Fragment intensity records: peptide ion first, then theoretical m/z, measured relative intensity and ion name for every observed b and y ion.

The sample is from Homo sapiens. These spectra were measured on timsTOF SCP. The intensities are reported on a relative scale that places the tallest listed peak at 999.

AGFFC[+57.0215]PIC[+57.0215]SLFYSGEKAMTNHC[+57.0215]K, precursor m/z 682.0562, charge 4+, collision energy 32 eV
276.13(447) [b3]; 307.14(570) [y2]; 330.15(438) [y5^2]; 423.20(666) [b4]; 431.19(421) [y7^2]
444.20(526) [y3]; 495.24(526) [y8^2]; 558.25(324) [y4]; 583.23(219) [b5]; 588.27(412) [y10^2]
631.78(815) [y11^2]; 659.29(587) [y5]; 680.29(403) [b6]; 713.32(999) [y12^2]; 786.85(315) [y13^2]
790.33(219) [y6]; 793.37(824) [b7]; 843.39(88) [y14^2]; 861.37(648) [y7]; 886.91(245) [y15^2]
966.92(377) [y16^2]; 1023.47(79) [y17^2]; 1040.43(79) [b9]; 1118.51(79) [y9]; 1175.53(307) [y10]

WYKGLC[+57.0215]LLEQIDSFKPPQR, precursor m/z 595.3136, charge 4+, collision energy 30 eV
313.19(976) [y5^2]; 350.15(562) [b2]; 400.23(494) [y3]; 430.24(999) [y7^2]; 487.76(769) [y8^2]
497.28(758) [y4]; 544.30(597) [y9^2]; 608.33(976) [y10^2]; 625.38(344) [y5]; 646.33(586) [b10^2]
648.35(459) [b5]; 672.85(941) [y11^2]; 729.39(528) [y12^2]; 772.45(632) [y6]; 785.93(643) [y13^2]
808.38(505) [b6]; 921.47(907) [b7]; 922.49(390) [y15^2]; 974.51(471) [y8]

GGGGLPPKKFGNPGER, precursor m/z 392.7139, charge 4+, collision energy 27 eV
361.18(423) [y3]; 458.24(936) [y4]; 516.78(342) [y9^2]; 565.31(594) [y10^2]; 572.28(999) [y5]
613.84(756) [y11^2]; 629.30(738) [y6]; 776.37(99) [y7]; 904.46(720) [y8]; 1032.56(90) [y9]
1129.61(405) [y10]

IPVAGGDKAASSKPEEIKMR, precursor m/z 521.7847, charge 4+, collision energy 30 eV
306.16(480) [y2]; 405.23(679) [b9^2]; 434.25(267) [y3]; 451.74(999) [y7^2]; 495.29(458) [b6]
527.78(739) [b12^2]; 547.34(336) [y4]; 610.32(137) [b7]; 638.34(153) [y11^2]; 673.86(663) [y12^2]
676.38(236) [y5]; 737.91(351) [y13^2]; 769.40(252) [b16^2]; 795.42(336) [y14^2]; 805.42(511) [y6]
852.44(69) [y16^2]; 887.96(397) [y17^2]; 889.99(297) [b18^2]; 902.48(381) [y7]

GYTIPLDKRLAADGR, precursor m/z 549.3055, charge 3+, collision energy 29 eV
221.09(77) [b2]; 232.14(314) [y2]; 322.14(92) [b3]; 379.72(59) [y7^2]; 418.20(97) [y4]
443.76(568) [y8^2]; 489.24(257) [y5]; 501.28(98) [y9^2]; 557.82(89) [y10^2]; 602.33(110) [y6]
606.35(999) [y11^2]; 645.36(42) [b6]; 662.89(98) [y12^2]; 713.41(117) [y13^2]; 760.39(88) [b7]
794.94(113) [y14^2]; 886.52(13) [y8]; 1211.69(75) [y11]

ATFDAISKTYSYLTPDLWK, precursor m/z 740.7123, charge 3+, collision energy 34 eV
329.68(494) [y5^2]; 333.19(477) [y2]; 435.19(415) [b4]; 446.28(253) [y3]; 468.25(253) [b9^2]
506.22(281) [b5]; 561.30(230) [y4]; 593.29(657) [b11^2]; 619.31(264) [b6]; 658.36(999) [y5]
674.82(253) [b12^2]; 706.34(365) [b7]; 731.37(309) [b13^2]; 757.90(438) [y12^2]; 759.40(337) [y6]
801.41(466) [y13^2]; 857.96(488) [y14^2]; 872.49(505) [y7]; 893.47(393) [y15^2]; 935.48(129) [b9]
950.99(494) [y16^2]; 1024.52(241) [y17^2]; 1035.55(365) [y8]; 1098.55(241) [b10]; 1122.58(174) [y9]

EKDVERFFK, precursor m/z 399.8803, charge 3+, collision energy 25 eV
258.14(655) [b2]; 294.18(360) [y2]; 413.23(508) [y6^2]; 441.25(467) [y3]; 470.75(999) [y7^2]
526.26(688) [b8^2]; 534.80(688) [y8^2]; 597.35(483) [y4]; 726.39(426) [y5]; 825.46(549) [y6]
904.45(295) [b7]; 940.49(852) [y7]

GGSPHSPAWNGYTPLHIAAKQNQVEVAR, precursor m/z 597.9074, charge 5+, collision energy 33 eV
246.16(477) [y2]; 345.22(351) [y3]; 436.19(477) [b5]; 439.20(819) [b9^2]; 472.25(846) [y8^2]
474.27(585) [y4]; 523.23(477) [b6]; 536.30(477) [y9^2]; 573.34(567) [y5]; 607.34(189) [y11^2]
620.28(423) [b7]; 663.88(729) [y12^2]; 691.32(999) [b8]; 701.39(270) [y6]; 732.41(297) [y13^2]
815.44(909) [y7]; 837.48(405) [y15^2]; 877.40(297) [b9]; 943.50(405) [y8]; 1142.63(297) [y10]
1213.66(216) [y11]; 1326.75(459) [y12]

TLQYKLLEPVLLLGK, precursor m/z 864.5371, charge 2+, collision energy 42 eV
204.13(559) [y2]; 317.22(331) [y3]; 343.20(999) [b3]; 430.30(206) [y4]; 506.26(163) [b4]
543.39(288) [y5]; 634.36(380) [b5]; 739.51(342) [y7]; 747.44(119) [b6]; 860.52(206) [b7]
868.55(49) [y8]; 981.63(266) [y9]; 989.57(250) [b8]

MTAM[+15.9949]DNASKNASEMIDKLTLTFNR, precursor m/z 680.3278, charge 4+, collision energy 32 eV
233.10(691) [b2]; 289.16(680) [y2]; 304.13(521) [b3]; 436.23(861) [y3]; 496.80(903) [y8^2]
537.28(999) [y4]; 554.31(521) [y9^2]; 650.36(553) [y5]; 676.37(967) [y11^2]; 751.41(712) [y6]
864.49(606) [y7]; 992.59(393) [y8]

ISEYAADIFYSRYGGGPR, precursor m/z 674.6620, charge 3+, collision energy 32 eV
330.17(698) [b3]; 506.75(601) [y9^2]; 564.27(236) [b5]; 580.29(451) [y10^2]; 606.30(354) [y6]
636.83(687) [y11^2]; 694.34(580) [y12^2]; 729.86(612) [y13^2]; 765.38(559) [y14^2]; 846.91(763) [y15^2]
847.40(999) [b15^2]; 875.91(118) [b16^2]; 911.43(451) [y16^2]; 954.95(741) [y17^2]

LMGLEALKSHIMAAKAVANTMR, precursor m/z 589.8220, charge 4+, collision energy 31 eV
302.15(779) [b3]; 445.75(999) [y8^2]; 592.29(675) [y5]; 597.34(726) [b11^2]; 691.36(843) [y6]
762.39(649) [y7]; 961.52(402) [y9]; 1032.56(156) [y10]

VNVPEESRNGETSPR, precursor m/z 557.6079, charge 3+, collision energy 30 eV
214.12(383) [b2]; 631.29(588) [y11^2]; 646.32(424) [y6]; 679.82(999) [y12^2]; 729.35(329) [y13^2]
786.37(370) [y14^2]

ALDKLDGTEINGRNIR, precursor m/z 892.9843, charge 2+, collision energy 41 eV
402.25(910) [y3]; 428.25(666) [b4]; 558.35(999) [y4]; 615.37(621) [y5]; 656.36(999) [b6]